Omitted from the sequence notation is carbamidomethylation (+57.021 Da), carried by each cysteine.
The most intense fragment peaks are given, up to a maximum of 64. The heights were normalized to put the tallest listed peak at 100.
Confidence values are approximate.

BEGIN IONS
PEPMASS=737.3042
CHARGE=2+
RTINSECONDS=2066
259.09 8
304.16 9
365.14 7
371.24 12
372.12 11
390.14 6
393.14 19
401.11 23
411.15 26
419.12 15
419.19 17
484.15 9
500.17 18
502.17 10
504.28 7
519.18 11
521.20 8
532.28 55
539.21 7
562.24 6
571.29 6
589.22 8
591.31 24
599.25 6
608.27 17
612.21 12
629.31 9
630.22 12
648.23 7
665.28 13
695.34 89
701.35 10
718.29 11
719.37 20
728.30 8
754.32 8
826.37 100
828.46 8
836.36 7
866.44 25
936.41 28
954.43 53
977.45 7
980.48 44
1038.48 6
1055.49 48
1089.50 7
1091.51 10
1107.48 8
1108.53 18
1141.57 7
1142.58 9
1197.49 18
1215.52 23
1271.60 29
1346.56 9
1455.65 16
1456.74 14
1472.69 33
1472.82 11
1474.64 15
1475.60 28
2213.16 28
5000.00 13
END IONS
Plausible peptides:
  EECTQMYLDER (prob. 99%)
Monoisotopic mass: 1472.5912 Da | Precursor mass error: +1.8 ppm | Intensity explained: 43% | Bond coverage: 8 of 10 | Precursor neutral mass: 1472.594 Da
Peak annotations: 826.37 (y6); 695.34 (y5); 532.28 (y4); 954.43 (y7); 1055.49 (y8); 1215.52 (y9); 401.11 (b3-H2O); 419.19 (y3); 608.27 (y9++); 419.12 (b3); 630.22 (b5-H2O); 502.17 (b4-H2O); 304.16 (y2); 728.30 (prec-H2O++); 259.09 (b2); 648.23 (b5); 390.14 (internal CTQ); 599.25 (y9-H2O++)
Probable co-eluting peptide: SNYQNFQSSLER [z=2] - 591.31 (y5); 719.37 (y6); 754.32 (b6); 866.44 (y7); 980.48 (y8); 1108.53 (y9); 1271.60 (y10)

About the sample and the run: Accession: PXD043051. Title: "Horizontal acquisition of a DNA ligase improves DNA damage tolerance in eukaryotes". Species: Adineta vaga. Conditions of this sample: material: whole animal soluble protein extract. The peptides result from digestion with trypsin. Instrument used: timsTOF Pro.